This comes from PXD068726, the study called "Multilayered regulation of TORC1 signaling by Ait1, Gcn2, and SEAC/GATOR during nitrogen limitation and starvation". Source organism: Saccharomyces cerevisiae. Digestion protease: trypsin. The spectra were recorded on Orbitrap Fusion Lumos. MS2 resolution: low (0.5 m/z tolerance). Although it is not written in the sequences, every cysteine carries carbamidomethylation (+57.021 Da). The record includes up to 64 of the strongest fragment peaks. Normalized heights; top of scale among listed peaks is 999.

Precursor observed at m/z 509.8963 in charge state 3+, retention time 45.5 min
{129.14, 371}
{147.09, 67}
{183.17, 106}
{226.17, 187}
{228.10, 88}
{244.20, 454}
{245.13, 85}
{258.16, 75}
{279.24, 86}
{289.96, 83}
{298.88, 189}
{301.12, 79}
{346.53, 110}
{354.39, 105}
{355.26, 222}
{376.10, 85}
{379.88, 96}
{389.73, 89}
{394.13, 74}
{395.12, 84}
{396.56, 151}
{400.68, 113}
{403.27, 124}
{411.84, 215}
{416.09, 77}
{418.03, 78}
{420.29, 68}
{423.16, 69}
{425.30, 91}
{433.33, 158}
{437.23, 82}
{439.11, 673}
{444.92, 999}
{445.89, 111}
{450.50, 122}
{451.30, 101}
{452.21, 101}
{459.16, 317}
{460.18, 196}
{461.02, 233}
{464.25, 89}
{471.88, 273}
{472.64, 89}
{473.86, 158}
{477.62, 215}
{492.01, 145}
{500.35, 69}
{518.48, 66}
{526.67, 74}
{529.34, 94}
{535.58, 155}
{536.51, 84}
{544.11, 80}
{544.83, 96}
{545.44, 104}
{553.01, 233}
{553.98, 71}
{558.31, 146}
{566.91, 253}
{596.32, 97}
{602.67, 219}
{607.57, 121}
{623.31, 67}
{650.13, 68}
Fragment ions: [(129.14, "y1-H2O"), (147.09, "y1"), (226.17, "y2-H2O"), (228.10, "b2"), (244.20, "y2"), (355.26, "y6²⁺ or y3-NH3"), (395.12, "b3"), (418.03, "b7-H3PO4²⁺"), (425.30, "b4-H3PO4"), (439.11, "y7²⁺"), (459.16, "y4"), (477.62, "parent-H3PO4³⁺"), (518.48, "y9-H3PO4²⁺"), (596.32, "y5")]
Peptide matches:
1. KVS(+79.97)QES(+79.97)LHSQPK | 99%
Modifications: phosphorylation on S3 and phosphorylation on S6; Theoretical neutral mass: 1526.6531 Da; Error: +9.1 ppm; Explained intensity: 30%; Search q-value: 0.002; Species: Saccharomyces cerevisiae